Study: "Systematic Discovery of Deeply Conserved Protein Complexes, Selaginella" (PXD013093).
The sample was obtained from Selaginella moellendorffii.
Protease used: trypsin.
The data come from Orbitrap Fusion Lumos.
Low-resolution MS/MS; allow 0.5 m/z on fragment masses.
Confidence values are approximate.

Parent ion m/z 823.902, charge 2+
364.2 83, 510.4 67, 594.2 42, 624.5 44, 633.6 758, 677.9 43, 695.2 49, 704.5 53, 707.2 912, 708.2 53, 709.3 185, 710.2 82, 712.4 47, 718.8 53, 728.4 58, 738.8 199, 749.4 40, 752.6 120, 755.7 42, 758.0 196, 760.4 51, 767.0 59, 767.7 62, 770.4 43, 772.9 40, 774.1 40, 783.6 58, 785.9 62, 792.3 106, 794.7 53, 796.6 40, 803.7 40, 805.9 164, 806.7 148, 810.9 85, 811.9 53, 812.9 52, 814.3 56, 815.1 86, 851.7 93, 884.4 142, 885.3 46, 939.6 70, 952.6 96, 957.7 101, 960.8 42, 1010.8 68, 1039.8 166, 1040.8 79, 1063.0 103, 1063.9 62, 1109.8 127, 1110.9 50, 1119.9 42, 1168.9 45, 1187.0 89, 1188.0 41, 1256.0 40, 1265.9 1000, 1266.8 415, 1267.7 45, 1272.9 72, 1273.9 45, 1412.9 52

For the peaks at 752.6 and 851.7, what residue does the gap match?
The two peaks differ by 99.1; this matches valine (V), residue mass 99.1.

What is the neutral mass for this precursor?
Evaluating 2 × (m/z − 1.00728) gives 1645.789 Da.

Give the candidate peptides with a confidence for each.
FSFPESTVELYAEK (confidence 99%)

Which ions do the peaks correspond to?
510.4 (y4) | 752.6 (y6 +EL) | 851.7 (y7 +V) | 952.6 (y8 +T) | 1039.8 (y9 +S) | 1168.9 (y10 +E) | 1265.9 (y11 +P) | 633.6 (y11++) | 1412.9 (y12 +F) | 707.2 (y12++) | 796.6 (b7) | 364.2 (b3-H2O) | 1119.9 (b10-H2O) | 1109.8 (a10) | 815.1 (precursor-H2O++) | 1040.8 (y9 isotope) | 1266.8 (y11 isotope)